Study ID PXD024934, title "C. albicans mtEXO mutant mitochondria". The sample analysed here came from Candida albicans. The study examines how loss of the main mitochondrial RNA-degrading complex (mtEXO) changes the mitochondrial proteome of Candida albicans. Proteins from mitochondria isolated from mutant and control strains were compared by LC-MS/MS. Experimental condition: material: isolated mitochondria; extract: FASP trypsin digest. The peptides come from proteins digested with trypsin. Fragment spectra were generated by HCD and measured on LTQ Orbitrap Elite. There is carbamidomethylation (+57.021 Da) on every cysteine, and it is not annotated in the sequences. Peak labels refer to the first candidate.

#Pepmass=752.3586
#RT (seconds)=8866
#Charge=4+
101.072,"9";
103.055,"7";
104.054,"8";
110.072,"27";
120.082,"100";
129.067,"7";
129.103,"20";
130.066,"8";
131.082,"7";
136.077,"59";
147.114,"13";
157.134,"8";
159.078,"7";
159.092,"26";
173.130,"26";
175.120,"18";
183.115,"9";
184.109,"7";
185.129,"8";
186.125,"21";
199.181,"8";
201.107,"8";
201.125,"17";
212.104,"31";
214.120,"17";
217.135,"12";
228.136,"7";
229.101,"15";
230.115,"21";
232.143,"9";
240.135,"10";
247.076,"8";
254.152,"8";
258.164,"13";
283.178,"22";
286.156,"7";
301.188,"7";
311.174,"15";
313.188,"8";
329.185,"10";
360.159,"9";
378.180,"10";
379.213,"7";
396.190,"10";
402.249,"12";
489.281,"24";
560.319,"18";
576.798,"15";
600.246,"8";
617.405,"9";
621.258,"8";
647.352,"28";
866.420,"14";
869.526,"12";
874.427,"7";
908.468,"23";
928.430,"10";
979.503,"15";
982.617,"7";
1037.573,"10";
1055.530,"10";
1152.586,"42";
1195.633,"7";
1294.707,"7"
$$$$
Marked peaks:
- 175.120: y(1) +R
- 232.143: y(2) +G
- 402.249: y(4) +GI
- 489.281: y(5) +S
- 560.319: y(6) +A
- 647.352: y(7) +S
- 908.468: y(10) +GGF
- 1055.530: y(11) +F
- 1152.586: y(12) +P
- 576.798: y(12)^2+
- 129.067: b(2) +AG
- 230.115: b(3) +T
- 329.185: b(4) +V
- 212.104: b(3)-H2O
- 311.174: b(4)-H2O
- 101.072: a(2)
- 301.188: a(4)
- 131.082: int GT-CO
- 159.078: int GT
- 173.130: int TV-CO
- 183.115: int TV-H2O
- 186.125: int VN-CO
- 201.107: int PM-CO
- 201.125: int TV
- 214.120: int VN
- 228.136: int GIG
- 229.101: int PM
- 258.164: int VW-CO
- 286.156: int VW
- 104.054: imm. M
- 110.072: imm. H
- 120.082: imm. F
- 136.077: imm. Y
- 159.092: imm. W
Proposed sequence: AGTVWVNTYNDFHPMVPFGGFSASGIGR and a sodium ion in place of a proton (+21.982 Da), position not fixed by the fragments
Match probability: 0.40
Precursor neutral mass: 3005.405 Da